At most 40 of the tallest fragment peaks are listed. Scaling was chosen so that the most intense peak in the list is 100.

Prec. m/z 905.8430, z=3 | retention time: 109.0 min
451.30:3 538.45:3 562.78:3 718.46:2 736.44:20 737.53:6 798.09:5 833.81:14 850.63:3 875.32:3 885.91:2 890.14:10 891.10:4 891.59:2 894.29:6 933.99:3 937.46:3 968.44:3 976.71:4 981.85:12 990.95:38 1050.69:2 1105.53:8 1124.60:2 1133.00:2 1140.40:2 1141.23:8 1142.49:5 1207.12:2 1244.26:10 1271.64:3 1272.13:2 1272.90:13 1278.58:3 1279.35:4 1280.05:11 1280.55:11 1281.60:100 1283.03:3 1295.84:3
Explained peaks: 451.30: y1 +K[TMTpro]; 538.45: y2 +S; 736.44: y4 +PT; 850.63: y5 +N; 937.46: y6 +S; 1050.69: y7 +L; 968.44: b6; 1124.60: b7 +R; 562.78: b7^2+; 798.09: b11^2+; 833.81: b12^2+ +A; 890.14: b13^2+ +L; 990.95: b15^2+ +SN; 718.46: y4-18; 981.85: b15-18^2+; 737.53: y4 isotope
Interpretation: [TMTpro]-MAAFNERPIIFALSNPTSK[TMTpro] [99%]
Molecular formula: C111[13C]14H201N27[15N]4O33S | Precursor error: -0.1 ppm | Cleavages seen: 9 of 18 | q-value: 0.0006 | Source protein: NADP-dependent malic enzyme (Me1, P06801) | Organism: Mus musculus | Measured neutral mass: 2714.507 Da

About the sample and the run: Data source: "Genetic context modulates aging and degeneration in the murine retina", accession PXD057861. The sample was obtained from Mus musculus. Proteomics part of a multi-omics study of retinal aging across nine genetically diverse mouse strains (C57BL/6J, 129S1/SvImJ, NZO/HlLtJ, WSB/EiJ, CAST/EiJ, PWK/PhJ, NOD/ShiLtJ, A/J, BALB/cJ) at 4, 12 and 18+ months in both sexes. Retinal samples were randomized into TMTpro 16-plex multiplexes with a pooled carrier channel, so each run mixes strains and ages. Enzymatic digestion was performed using trypsin. The measurements used Orbitrap Eclipse as the mass spectrometer and CID for fragmentation. The fragment scans are low resolution (about ±0.5 m/z).